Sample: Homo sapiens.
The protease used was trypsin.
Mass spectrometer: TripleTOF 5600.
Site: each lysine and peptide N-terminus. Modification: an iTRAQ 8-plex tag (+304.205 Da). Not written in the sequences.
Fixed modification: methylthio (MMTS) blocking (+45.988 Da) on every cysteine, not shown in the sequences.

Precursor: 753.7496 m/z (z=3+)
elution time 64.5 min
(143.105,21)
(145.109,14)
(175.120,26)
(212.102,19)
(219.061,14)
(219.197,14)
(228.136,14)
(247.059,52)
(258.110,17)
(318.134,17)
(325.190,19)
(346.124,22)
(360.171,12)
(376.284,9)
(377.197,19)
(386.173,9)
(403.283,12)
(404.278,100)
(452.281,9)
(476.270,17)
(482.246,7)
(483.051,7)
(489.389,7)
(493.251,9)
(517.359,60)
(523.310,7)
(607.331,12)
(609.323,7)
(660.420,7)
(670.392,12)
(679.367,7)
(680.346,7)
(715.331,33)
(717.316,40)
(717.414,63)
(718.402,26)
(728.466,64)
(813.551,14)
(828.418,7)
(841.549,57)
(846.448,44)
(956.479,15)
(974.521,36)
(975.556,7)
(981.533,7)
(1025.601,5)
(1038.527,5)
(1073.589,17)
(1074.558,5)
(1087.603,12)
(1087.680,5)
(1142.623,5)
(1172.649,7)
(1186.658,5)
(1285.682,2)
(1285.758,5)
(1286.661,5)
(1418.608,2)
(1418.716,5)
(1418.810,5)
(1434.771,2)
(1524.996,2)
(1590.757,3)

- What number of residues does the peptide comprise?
  The peptide has 18 residues.

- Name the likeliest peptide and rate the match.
  VLPNLPCVVQEGAIVMAR (very high)

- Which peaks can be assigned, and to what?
  175.120 [y1+] | 219.061 [internal PC-CO] | 228.136 [internal NL] | 247.059 [internal PC] | 258.110 [internal QE] | 325.190 [internal LPN] | 360.171 [y3-NH3+] | 376.284 [a1+] | 377.197 [y3+] | 404.278 [b1+] | 476.270 [y4+] | 517.359 [b2+] | 717.414 [y7+] | 728.466 [b4+] | 813.551 [a5+] | 841.549 [b5+] | 846.448 [y8+] | 974.521 [y9+] | 1073.589 [y10+] | 1087.603 [b7+] | 1172.649 [y11+] | 1186.658 [b8+] | 1285.758 [b9+] | 1418.716 [y13+]

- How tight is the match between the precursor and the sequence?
  From the calculated m/z, 753.7491, an error of +0.6 ppm follows.

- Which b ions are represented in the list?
  b1, b2, b4, b5, b7, b8 and b9.

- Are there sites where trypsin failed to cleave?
  No site was missed.